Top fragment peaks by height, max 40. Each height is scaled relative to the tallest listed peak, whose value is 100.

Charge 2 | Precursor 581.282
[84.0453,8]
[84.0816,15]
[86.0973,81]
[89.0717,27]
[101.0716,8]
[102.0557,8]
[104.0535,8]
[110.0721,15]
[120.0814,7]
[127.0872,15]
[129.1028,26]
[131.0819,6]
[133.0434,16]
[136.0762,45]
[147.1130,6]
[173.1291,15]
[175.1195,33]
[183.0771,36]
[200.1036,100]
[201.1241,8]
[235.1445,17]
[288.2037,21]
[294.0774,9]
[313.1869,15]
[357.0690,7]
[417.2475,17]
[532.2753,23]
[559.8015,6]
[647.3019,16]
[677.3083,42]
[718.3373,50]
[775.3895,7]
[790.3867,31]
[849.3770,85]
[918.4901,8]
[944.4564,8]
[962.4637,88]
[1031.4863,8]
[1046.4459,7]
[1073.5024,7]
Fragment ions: 175.1195 (y1 +R), 417.2475 (y3 +IE), 532.2753 (y4 +D), 647.3019 (y5 +D), 718.3373 (y6 +A), 849.3770 (y7 +M), 962.4637 (y8 +I), 200.1036 (b2 +AQ), 313.1869 (b3 +I), 944.4564 (y8-18), 1073.5024 (y9-17), 183.0771 (b2-17), 84.0453 (E-18 immonium), 86.0973 (L/I immonium), 101.0716 (Q immonium), 102.0557 (E immonium), 104.0535 (M immonium)
Top hit: AQIMADDIER (99%)
Modified residues: none | Explained intensity: 62% | Bond coverage: 7 of 9 | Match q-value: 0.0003 | Protein: Pyrimidine-specific ribonucleoside hydrolase RihA (rihA, A0A330GCG9) | Taxon: Enterobacter cloacae

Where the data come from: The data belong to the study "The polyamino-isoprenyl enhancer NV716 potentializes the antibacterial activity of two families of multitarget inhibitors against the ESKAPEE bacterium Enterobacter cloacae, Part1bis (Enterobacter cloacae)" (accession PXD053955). The sample comes from Enterobacter cloacae. Recorded for this sample: strain: ATCC 23355; material: cell lysate; extract: streptavidin enrichment of click-labelled proteins. Protein cleavage by trypsin. These spectra were measured on Q Exactive Plus. Note that fragments of known charge are reported as if singly charged.